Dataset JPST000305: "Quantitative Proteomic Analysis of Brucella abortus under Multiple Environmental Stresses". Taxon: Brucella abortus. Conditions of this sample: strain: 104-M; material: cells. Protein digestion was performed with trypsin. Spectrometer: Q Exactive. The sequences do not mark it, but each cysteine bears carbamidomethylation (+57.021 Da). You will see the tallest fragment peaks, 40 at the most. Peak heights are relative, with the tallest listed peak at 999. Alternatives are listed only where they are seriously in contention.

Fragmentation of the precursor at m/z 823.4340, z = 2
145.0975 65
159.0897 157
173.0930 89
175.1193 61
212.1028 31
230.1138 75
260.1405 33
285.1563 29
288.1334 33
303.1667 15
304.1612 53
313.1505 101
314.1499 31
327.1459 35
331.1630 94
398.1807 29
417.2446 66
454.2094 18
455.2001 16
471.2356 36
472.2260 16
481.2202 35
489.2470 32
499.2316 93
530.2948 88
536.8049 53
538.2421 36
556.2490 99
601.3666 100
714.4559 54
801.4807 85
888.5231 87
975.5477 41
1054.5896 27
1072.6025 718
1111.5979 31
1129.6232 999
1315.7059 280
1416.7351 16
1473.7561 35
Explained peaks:
a2 145.0975
imm(W) 159.0897
b2 173.0930
y1 175.1193
b3-H2O 212.1028
b3 230.1138
internal TW-CO 260.1405
internal TW 288.1334
a4 303.1667
y2 304.1612
b4-H2O 313.1505
b4 331.1630
y3 417.2446
b5-H2O 499.2316
y10^2 536.8049
b6-H2O 556.2490
y5 601.3666
y6 714.4559
y7 801.4807
y8 888.5231
y9 975.5477
y10-H2O 1054.5896
y10 1072.6025
y11-H2O 1111.5979
y11 1129.6232
y12 1315.7059
y13 1416.7351
y14 1473.7561
Matches:
  TAGTWGPSSSIALIER (99%)
Modified residues: none; Formula: C72H116N20O24; Error: +3.8 ppm; Explained intensity: 90%; Cleavages seen: 13 of 15; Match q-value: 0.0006; Protein's organism: Brucella abortus; Precursor neutral mass: 1644.853 Da; Cleavage: one end was not made by the enzyme; Order not shown by the fragments: T1-A2, A12-L13